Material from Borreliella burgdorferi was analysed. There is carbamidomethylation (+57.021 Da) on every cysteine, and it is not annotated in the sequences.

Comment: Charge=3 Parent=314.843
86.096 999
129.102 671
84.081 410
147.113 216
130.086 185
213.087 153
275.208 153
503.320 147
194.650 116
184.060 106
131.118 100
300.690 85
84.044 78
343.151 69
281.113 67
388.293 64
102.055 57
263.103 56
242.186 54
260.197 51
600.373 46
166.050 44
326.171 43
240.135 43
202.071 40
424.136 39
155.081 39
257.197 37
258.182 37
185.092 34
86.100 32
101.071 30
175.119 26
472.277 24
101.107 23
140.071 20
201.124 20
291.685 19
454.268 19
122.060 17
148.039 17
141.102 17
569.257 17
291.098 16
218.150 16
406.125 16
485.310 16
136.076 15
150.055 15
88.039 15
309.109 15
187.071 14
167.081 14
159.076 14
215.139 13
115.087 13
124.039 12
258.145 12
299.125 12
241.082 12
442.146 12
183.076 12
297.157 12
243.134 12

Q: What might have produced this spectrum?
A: {"NIDPN[Deamidated]IKK": 0.90}

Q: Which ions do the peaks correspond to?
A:
84.081  imm. K-NH3
86.096  imm. L/I
88.039  imm. D
101.107  imm. K
129.102  y1-H2O
130.086  y1-NH3
147.113  y1
185.092  int(DP-CO)
194.650  y3 2+
213.087  int(DP)
242.186  int(IK)
257.197  y2-H2O
258.182  y2-NH3
275.208  y2
300.690  y5 2+
326.171  int(IDP)
388.293  y3
454.268  int(PN[Deamidated]IK)
485.310  y4-H2O
503.320  y4
600.373  y5

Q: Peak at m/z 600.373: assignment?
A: Peak at m/z 600.373, assigned y5: the last 5 residues (PNIKK), charge 1+.

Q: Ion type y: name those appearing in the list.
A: y1, y2, y3, y4 and y5.

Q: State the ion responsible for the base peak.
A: m/z 86.096 is identified as imm. L/I, representing the immonium ion of leucine or isoleucine.